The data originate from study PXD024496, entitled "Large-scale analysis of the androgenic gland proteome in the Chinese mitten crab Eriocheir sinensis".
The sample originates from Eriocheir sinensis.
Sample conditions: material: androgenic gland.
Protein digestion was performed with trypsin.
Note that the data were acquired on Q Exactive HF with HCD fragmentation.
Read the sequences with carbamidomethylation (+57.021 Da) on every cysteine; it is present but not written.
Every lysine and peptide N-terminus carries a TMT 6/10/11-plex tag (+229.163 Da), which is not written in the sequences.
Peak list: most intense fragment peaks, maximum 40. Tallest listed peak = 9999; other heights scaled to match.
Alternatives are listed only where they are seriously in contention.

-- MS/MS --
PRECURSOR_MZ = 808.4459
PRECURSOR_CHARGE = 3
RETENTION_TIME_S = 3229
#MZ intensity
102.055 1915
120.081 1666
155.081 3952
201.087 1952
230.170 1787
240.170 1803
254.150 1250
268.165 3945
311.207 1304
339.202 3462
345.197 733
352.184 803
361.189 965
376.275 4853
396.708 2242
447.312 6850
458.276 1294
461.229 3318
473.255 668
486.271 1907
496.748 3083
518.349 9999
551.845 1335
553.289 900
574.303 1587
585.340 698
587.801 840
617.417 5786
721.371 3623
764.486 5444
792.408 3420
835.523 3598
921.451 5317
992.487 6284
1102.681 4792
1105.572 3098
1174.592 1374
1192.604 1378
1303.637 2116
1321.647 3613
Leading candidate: DQTFAEALSEPGLAFVAAK
Assignment confidence: firm
Mods: only the fixed ones | Theoretical neutral mass: 2422.3150 Da | Mass error: +0.4 ppm | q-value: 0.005 | Protein match: Cathepsin D (catD, A0A2S1TY87) | Measured neutral mass: 2422.316 Da | Stretches of unproven order: P11-L13
Labelled peaks:
* 102.06 = immonium E
* 120.08 = immonium F
* 155.08 = internal-PG
* 201.09 = internal-AE
* 230.17 = cleaved tag
* 268.17 = internal-PGL
* 339.20 = internal-PGLA
* 345.20 = b1
* 376.28 = y1
* 447.31 = y2
* 473.26 = b2
* 486.27 = internal-PGLAF
* 518.35 = y3
* 551.85 = y9 2+
* 574.30 = b3
* 585.34 = internal-PGLAFV
* 617.42 = y4
* 721.37 = b4
* 764.49 = y5
* 792.41 = b5
* 835.52 = y6
* 921.45 = b6
* 992.49 = b7
* 1102.68 = y9
* 1105.57 = b8
* 1174.59 = b9-H2O
* 1192.60 = b9
* 1303.64 = b10-H2O
* 1321.65 = b10